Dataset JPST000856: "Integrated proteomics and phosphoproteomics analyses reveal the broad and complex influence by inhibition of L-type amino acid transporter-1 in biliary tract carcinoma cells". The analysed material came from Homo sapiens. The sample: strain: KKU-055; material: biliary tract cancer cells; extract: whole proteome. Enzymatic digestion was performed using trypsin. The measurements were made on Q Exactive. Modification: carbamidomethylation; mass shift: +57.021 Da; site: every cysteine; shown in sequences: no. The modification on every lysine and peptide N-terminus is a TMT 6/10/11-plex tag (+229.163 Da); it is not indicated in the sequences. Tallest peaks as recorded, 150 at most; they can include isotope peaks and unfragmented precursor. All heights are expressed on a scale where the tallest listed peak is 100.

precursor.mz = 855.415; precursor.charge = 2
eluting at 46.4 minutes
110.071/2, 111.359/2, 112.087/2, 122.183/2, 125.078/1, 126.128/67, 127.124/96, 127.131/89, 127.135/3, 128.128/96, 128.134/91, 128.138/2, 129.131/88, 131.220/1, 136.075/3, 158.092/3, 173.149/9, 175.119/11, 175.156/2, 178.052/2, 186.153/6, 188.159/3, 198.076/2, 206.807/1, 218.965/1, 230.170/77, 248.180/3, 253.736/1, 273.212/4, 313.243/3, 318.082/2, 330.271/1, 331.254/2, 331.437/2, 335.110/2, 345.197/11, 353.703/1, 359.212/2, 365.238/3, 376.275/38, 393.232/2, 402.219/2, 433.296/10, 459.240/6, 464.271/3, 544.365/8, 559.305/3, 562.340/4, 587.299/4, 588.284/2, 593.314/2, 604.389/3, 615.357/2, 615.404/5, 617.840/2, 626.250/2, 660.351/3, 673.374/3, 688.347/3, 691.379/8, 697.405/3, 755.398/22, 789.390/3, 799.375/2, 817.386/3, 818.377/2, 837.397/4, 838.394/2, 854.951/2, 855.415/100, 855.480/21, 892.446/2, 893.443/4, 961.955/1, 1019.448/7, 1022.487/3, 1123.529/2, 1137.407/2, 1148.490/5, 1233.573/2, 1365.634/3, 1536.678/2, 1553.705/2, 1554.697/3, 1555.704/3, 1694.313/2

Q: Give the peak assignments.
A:
y1: 376.28
y2: 433.30
y3: 562.34
y4: 691.38
y6: 893.44
y7: 1022.49
y8: 1123.53
y11: 1365.63
b1: 345.20
b2: 402.22
b3: 459.24
b4: 587.30
b5: 688.35
b6: 817.39
b8: 1019.45
b9: 1148.49
y4-H2O: 673.37
y5-NH3: 789.39
y9-H2O: 1233.57
b6-H2O: 799.38
a4: 559.31
a5: 660.35
precursor++: 855.42
cleaved tag: 230.17
reporter ion: 126.13
reporter ion: 127.12
reporter ion: 127.13
reporter ion: 127.14
reporter ion: 128.13
reporter ion: 128.13
reporter ion: 128.14
reporter ion: 129.13

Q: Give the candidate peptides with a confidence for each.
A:
  DGGQTESN[+0.9840]EEGK | near certain

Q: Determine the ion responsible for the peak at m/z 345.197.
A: m/z 345.197 is labelled b1, which refers to the first residue (D), charge 1+.

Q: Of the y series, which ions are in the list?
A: y1, y2, y3, y4, y6, y7, y8 and y11.

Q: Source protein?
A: Ubiquitin-associated protein 2-like (UBAP2L, Q14157), residues 110 to 121.

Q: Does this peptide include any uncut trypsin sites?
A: Missed cleavages: none.